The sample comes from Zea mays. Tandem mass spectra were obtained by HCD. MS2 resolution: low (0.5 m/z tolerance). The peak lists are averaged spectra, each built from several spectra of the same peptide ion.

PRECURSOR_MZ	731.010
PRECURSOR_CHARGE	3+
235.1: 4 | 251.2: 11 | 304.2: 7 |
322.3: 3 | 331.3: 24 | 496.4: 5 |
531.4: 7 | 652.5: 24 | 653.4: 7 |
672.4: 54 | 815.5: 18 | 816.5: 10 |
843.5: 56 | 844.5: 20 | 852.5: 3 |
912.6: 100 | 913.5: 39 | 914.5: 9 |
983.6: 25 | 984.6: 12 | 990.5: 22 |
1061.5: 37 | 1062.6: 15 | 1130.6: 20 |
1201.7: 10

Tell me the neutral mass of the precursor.
Neutral mass: 2190.008 Da; formula: (m/z − 1.00728) × 3.

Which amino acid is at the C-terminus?
That is arginine (R).

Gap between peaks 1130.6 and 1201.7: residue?
The residue matching the gap of 71.1 is alanine (A), residue mass 71.0.

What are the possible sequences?
HLAYDDAGFAFAPYGPHWR
Estimated confidence: very high

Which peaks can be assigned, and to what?
b2 (251.2), b3-H2O (304.2), b3 (322.3), y5 (652.5), y5 isotope (653.4), y6 (815.5), y6 isotope (816.5), b8 (843.5), b8 isotope (844.5), y7 (912.6), y7 isotope (913.5), y8 (983.6), y8 isotope (984.6), b9 (990.5), b10 (1061.5), b10 isotope (1062.6), y9 (1130.6), y10 (1201.7)

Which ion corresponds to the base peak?
Peak m/z 912.6 -> y7: the last 7 residues (PYGPHWR), charge 1+.

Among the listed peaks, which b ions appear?
b2, b3, b8, b9 and b10.

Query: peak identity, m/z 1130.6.
What appears at m/z 1130.6 is y9, namely the last 9 residues (FAPYGPHWR), charge 1+.

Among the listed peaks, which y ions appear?
y5, y6, y7, y8, y9 and y10.